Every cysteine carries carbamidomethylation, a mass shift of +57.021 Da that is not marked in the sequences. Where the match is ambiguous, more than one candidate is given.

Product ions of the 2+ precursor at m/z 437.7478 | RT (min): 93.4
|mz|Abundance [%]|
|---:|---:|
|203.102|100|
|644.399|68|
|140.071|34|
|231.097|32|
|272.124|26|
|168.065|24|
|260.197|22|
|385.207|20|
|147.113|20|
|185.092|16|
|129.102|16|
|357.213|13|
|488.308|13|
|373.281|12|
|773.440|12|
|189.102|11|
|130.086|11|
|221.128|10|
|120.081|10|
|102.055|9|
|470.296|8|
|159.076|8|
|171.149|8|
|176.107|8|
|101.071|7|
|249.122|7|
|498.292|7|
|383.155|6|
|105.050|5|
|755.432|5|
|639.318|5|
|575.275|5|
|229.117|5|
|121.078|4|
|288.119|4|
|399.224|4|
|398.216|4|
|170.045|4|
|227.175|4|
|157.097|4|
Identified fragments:
y1: 147.11
y2: 260.20
y3: 373.28
y4: 488.31
y6: 644.40
y7: 773.44
b2: 231.10
b3: 288.12
y1-H2O: 129.10
y1-NH3: 130.09
y4-H2O: 470.30
y7-H2O: 755.43
a2: 203.10
int(GV): 157.10
int(LL): 227.18
int(DL): 229.12
int(GVD): 272.12
int(GVDL): 385.21
E immonium: 102.06
Sequence: TEGVDLLK
Confidence: confident
Mods: none
Formula: C38H67N9O14
Monoisotopic mass: 873.4807 Da
Mass error: +0.3 ppm
Intensity explained: 66%
Stretches of unproven order: none

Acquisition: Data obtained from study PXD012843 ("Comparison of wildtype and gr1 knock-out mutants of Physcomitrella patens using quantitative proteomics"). Sampled organism(s): Physcomitrium patens. Sample conditions: material: protonema; treatment: high light; time: 1 h; mixed genotypes: wild type background (plastid roGFP2 sensor line) and gr1 knockout. Enzyme: trypsin. The instrument was Q Exactive, and the fragmentation method was HCD.